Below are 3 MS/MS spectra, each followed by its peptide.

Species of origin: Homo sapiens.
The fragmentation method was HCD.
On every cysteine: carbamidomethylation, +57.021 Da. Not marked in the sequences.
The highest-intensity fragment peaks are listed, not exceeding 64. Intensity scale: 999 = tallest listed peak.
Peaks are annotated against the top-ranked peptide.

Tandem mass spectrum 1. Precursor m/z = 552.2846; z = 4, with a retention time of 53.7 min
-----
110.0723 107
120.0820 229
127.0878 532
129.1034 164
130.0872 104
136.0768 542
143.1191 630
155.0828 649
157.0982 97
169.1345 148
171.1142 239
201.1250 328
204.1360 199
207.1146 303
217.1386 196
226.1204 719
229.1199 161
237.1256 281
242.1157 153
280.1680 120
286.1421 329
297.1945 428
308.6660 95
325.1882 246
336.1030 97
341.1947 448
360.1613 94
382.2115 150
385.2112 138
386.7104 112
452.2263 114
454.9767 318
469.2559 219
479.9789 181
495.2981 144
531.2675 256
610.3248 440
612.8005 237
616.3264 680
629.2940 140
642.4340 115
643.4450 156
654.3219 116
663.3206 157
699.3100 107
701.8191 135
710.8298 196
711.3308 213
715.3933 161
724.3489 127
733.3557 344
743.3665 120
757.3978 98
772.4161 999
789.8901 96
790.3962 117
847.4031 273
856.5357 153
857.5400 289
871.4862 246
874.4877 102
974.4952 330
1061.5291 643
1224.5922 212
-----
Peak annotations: y2 at 204.1360; y3 at 341.1947; y4 at 469.2559; y5 at 616.3264; y5²⁺ at 308.6660; y6 at 715.3933; y7 at 772.4161; y7²⁺ at 386.7104; y8 at 871.4862; b4 at 325.1882; y1-H2O at 129.1034; y1-NH3 at 130.0872; y4-NH3 at 452.2263; y13-H2O²⁺ at 733.3557; a4 at 297.1945; internal GID at 286.1421; internal VGID at 385.2112; imm(H) at 110.0723; imm(F) at 120.0820; imm(Y) at 136.0768
Sequence: PAVGIDLGTTYSCVGVFQHGK (fairly high)

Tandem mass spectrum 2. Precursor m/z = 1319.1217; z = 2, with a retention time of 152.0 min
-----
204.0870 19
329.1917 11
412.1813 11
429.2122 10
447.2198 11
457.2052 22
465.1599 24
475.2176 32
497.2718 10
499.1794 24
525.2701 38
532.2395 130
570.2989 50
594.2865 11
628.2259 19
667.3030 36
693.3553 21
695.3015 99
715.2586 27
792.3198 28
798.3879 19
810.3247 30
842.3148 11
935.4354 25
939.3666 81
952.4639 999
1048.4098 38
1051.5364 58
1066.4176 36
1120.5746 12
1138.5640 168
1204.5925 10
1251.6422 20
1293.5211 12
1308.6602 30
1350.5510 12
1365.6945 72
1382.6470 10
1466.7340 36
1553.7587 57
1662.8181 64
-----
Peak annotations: y3 at 329.1917; y6 at 570.2989; y8 at 798.3879; y10 at 952.4639; y11 at 1051.5364; y12 at 1138.5640; y13 at 1251.6422; y14 at 1308.6602; y15 at 1365.6945; y16 at 1466.7340; y17 at 1553.7587; y10-NH3 at 935.4354; b4-NH3 at 475.2176; b5-NH3 at 532.2395; b6-NH3 at 695.3015; b7-NH3 at 810.3247; b8-NH3 at 939.3666; internal GYDE at 465.1599; internal YGYD at 499.1794
Sequence: QLSYGYDEKSTGGISVPGPMGPSGPR (fairly high)

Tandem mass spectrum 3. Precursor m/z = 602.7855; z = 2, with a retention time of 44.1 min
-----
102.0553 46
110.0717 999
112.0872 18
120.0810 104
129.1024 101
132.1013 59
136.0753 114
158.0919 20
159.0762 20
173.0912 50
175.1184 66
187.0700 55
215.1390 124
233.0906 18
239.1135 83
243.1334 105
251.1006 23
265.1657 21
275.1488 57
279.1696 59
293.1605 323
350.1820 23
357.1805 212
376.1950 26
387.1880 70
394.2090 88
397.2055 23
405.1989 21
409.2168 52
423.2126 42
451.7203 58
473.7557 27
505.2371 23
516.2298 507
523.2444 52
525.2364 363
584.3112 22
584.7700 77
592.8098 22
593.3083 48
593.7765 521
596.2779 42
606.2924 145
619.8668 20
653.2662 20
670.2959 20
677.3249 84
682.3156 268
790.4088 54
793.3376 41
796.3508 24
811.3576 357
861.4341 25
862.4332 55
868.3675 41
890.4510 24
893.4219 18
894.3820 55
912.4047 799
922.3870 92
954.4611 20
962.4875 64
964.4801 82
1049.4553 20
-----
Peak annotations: y1 at 175.1184; y3 at 409.2168; y6 at 682.3156; y7 at 811.3576; y8 at 912.4047; y9 at 1049.4553; y9²⁺ at 525.2364; b2 at 293.1605; b3 at 394.2090; b4 at 523.2444; b7 at 796.3508; y1-NH3 at 158.0919; y7-H2O at 793.3376; y9-H2O²⁺ at 516.2298; b2-H2O at 275.1488; b3-H2O at 376.1950; b4-H2O at 505.2371; a2 at 265.1657; prec-H2O²⁺ at 593.7765; internal GE-CO at 159.0762; internal GE at 187.0700; internal HT at 239.1135; imm(E) at 102.0553; imm(H) at 110.0717; imm(R-NH3) at 112.0872; imm(F) at 120.0810
Sequence: [Acetyl]-LHTESGEFSR (high)